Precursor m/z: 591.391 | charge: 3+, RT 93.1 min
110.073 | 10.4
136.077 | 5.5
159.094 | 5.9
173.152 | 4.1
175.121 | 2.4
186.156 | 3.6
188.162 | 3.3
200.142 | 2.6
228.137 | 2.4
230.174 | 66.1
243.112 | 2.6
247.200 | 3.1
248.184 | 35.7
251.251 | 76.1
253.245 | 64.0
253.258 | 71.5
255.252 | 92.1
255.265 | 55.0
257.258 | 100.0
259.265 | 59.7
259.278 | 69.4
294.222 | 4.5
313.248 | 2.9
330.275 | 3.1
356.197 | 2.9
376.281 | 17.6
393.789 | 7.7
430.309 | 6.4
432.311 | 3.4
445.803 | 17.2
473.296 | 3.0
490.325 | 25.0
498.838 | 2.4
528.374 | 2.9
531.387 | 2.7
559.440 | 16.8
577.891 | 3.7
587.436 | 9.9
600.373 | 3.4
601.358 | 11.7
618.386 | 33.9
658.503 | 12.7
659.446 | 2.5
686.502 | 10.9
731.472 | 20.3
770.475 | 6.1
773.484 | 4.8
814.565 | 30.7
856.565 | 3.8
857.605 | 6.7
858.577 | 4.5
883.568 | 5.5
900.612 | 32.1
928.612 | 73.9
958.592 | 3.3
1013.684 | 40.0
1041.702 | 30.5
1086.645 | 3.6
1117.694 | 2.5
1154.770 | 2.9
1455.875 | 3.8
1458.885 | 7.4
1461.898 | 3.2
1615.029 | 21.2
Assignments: y1 376.28; y2 490.33; y3 618.39; y4 731.47; y6 958.59; b1 587.44; b1²⁺ 294.22; b2 686.50; b3 814.57; b4 928.61; b5 1041.70; b6²⁺ 577.89; y2-NH3 473.30; y3-H2O 600.37; y3-NH3 601.36; a1 559.44; a2 658.50; a4 900.61; int QNL 356.20; whole tag 230.17
Call: (tmt)-K(tmt)VQNLIQNK(tmt)
Assignment confidence: firm, 99%
Molecular formula: C71[13C]12H145N18[15N]3O20; Matched intensity: 33%; Backbone bonds with an ion: 8 of 8; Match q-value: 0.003; Specificity: one end was not made by the enzyme

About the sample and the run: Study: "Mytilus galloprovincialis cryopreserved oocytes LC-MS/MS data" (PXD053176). The sample analysed here came from Mytilus galloprovincialis. Sample conditions: material: oocytes; multiplexed conditions: seawater control, DMSO 1.5 M, ethylene glycol 1.5 M, each cryoprotectant with flash freezing or monitored slow freezing; fraction: 8. Proteolysis was carried out with trypsin. Instrument for these spectra: LTQ Orbitrap Elite.